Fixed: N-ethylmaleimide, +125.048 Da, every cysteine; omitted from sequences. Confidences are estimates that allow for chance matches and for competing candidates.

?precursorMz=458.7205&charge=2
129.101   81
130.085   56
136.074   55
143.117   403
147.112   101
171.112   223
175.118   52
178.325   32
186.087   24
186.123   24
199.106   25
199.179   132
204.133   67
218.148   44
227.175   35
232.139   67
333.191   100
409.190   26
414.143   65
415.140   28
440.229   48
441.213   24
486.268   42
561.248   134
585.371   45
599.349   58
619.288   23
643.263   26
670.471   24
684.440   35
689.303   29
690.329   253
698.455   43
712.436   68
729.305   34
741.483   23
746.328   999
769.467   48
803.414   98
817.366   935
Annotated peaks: 147.112 -> y1; 333.191 -> y2; 561.248 -> y3; 689.303 -> y4; 746.328 -> y5; 817.366 -> y6; 409.190 -> y6(2+); 171.112 -> b2; 129.101 -> y1-H2O; 130.085 -> y1-NH3; 729.305 -> y5-NH3; 143.117 -> a2; 186.087 -> int. GQ; 414.143 -> int. GQC; 415.140 -> int. CW
Possible sequences: {"VAGQCWK": "very high"}
Formula: C41H61N11O11S
Precursor error: -0.9 ppm
Cleavages seen: 6 of 6
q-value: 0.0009

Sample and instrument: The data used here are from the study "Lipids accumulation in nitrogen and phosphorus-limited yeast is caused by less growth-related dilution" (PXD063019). Species listed for the study: Yarrowia lipolytica and Rhodotorula toruloides. Proteins were proteolysed with trypsin. Tandem mass spectra were obtained by HCD.